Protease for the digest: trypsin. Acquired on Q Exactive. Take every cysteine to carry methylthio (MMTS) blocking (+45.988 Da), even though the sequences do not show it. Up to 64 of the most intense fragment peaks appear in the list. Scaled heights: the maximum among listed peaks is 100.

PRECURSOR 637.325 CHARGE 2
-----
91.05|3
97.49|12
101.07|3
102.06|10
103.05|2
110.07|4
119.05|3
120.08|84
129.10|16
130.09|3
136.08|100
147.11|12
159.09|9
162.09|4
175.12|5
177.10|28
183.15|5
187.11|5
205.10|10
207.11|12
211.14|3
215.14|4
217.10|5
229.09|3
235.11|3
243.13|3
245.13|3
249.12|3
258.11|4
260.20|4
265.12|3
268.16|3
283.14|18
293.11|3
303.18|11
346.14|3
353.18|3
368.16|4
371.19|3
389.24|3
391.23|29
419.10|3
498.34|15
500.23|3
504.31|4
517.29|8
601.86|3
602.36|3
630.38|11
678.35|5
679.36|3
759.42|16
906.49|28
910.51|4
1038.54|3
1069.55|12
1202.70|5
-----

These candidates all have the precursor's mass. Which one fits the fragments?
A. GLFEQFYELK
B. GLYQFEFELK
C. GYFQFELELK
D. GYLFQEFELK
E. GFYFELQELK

E, namely GFYFELQELK.

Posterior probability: 99%
Fragment matches: 136.08 -> Imm-Y, 120.08 -> Imm-F, 906.49 -> y(7), 177.10 -> a(2), 129.10 -> y(1)-H2O, 759.42 -> y(6), 147.11 -> y(1), 1069.55 -> y(8), 630.38 -> y(5), 102.06 -> Imm-E, 205.10 -> b(2), 517.29 -> y(4), 215.14 -> internal-EL-CO, 260.20 -> y(2), 368.16 -> b(3), 258.11 -> internal-QE, 353.18 -> internal-ELQ-H2O, 389.24 -> y(3), 371.19 -> internal-ELQ, 130.09 -> y(1)-NH3, 101.07 -> Imm-Q, 243.13 -> internal-EL